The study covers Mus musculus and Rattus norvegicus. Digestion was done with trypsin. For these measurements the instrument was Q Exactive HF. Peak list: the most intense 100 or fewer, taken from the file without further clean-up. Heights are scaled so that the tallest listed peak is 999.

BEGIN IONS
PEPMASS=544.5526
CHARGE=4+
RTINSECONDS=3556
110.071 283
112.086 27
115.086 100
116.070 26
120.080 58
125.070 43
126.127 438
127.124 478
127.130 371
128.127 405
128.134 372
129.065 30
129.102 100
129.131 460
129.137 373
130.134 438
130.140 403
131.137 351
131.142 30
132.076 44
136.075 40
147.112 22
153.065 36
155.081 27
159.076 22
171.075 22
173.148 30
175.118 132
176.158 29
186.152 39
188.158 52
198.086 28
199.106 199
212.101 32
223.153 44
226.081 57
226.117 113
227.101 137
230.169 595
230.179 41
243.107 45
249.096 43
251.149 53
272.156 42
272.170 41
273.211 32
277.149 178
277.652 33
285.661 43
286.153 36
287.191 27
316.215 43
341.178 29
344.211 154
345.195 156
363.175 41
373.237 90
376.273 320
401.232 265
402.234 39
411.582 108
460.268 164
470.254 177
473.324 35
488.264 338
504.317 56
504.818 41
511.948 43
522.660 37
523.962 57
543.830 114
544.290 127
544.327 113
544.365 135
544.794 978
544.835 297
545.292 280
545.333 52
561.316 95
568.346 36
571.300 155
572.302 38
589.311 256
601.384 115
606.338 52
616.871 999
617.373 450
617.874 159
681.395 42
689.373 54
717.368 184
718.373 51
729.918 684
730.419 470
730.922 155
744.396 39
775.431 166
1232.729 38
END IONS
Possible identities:
1. [+229.1629]-GGGSTQPEPQHLRPQK[+229.1629] (99%)
Modifications: a TMT 6/10/11-plex tag on the N-terminus and a TMT 6/10/11-plex tag on K16
Formula: C88[13C]8H157N27[15N]2O28
Monoisotopic mass: 2174.1962 Da
Precursor mass error: -6.8 ppm
Matched intensity: 73%
Backbone bonds with an ion: 12 of 15
Observed mass: 2174.181 Da
Residues whose order the peaks leave open: H11-R13, P14-Q15
Fragment ions: y1 376.273, y3 601.384, y6++ 504.317, y7++ 568.346, y8 1232.729, y8++ 616.871, y8+++ 411.582, y9++ 681.395, y10++ 729.918, b1 287.191, b2 344.211, b3 401.232, b4 488.264, b5 589.311, b6 717.368, b4-H2O 470.254, b5-H2O 571.300, a2 316.215, a3 373.237, a4 460.268, a5 561.316, a6 689.373, int. PE-CO 199.106, int. HL-CO 223.153, int. QP 226.117, int. PE 227.101, int. HL 251.149, int. PQH 363.175, imm. H 110.071, imm. R-NH3 112.086, cleaved tag 230.169, tag reporter 126.127, tag reporter 127.124, tag reporter 127.130, tag reporter 128.127, tag reporter 128.134, tag reporter 129.131, tag reporter 129.137, tag reporter 130.134, tag reporter 130.140, tag reporter 131.137, tag reporter 131.142, b3 isotope 402.234, y6++ isotope 504.818, b5-H2O isotope 572.302, y8++ isotope 617.373, y8++ 2nd isotope 617.874, b6 isotope 718.373, y10++ isotope 730.419, y10++ 2nd isotope 730.922